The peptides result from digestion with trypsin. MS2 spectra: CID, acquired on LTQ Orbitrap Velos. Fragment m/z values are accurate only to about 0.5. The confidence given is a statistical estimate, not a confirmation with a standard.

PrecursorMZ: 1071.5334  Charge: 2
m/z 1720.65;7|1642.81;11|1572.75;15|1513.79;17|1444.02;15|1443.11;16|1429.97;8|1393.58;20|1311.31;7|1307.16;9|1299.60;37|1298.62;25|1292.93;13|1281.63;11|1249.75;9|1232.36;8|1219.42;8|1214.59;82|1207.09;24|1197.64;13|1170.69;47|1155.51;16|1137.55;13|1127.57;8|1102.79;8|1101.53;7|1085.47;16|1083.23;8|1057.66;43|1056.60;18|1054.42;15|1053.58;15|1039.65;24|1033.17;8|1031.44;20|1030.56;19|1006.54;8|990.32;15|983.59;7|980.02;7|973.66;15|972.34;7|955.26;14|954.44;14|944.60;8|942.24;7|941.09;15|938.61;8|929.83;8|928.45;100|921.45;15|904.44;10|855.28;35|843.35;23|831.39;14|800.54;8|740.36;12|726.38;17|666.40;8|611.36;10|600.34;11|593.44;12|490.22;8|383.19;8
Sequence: SIAEVEDVELEPSLGN[Deamidated]GGLGR (moderate)
Precursor neutral mass: 2141.052 Da
Explained peaks:
m/z 1720.65;7 <?>|1642.81;11 <y16>|1572.75;15 <?>|1513.79;17 <y15>|1444.02;15 <?>|1443.11;16 <?>|1429.97;8 <?>|1393.58;20 <?>|1311.31;7 <?>|1307.16;9 <?>|1299.60;37 <y13>|1298.62;25 <?>|1292.93;13 <?>|1281.63;11 <y13-H2O>|1249.75;9 <?>|1232.36;8 <?>|1219.42;8 <?>|1214.59;82 <b11>|1207.09;24 <?>|1197.64;13 <?>|1170.69;47 <y12>|1155.51;16 <?>|1137.55;13 <?>|1127.57;8 <?>|1102.79;8 <?>|1101.53;7 <?>|1085.47;16 <b10>|1083.23;8 <?>|1057.66;43 <y11>|1056.60;18 <?>|1054.42;15 <?>|1053.58;15 <?>|1039.65;24 <?>|1033.17;8 <?>|1031.44;20 <?>|1030.56;19 <?>|1006.54;8 <?>|990.32;15 <?>|983.59;7 <?>|980.02;7 <?>|973.66;15 <?>|972.34;7 <b9>|955.26;14 <?>|954.44;14 <b9-H2O>|944.60;8 <a9>|942.24;7 <?>|941.09;15 <?>|938.61;8 <?>|929.83;8 <?>|928.45;100 <y10>|921.45;15 <?>|904.44;10 <?>|855.28;35 <?>|843.35;23 <b8>|831.39;14 <y9>|800.54;8 <?>|740.36;12 <?>|726.38;17 <b7-H2O or y8-H2O>|666.40;8 <?>|611.36;10 <b6-H2O>|600.34;11 <?>|593.44;12 <?>|490.22;8 <?>|383.19;8 <b4-H2O>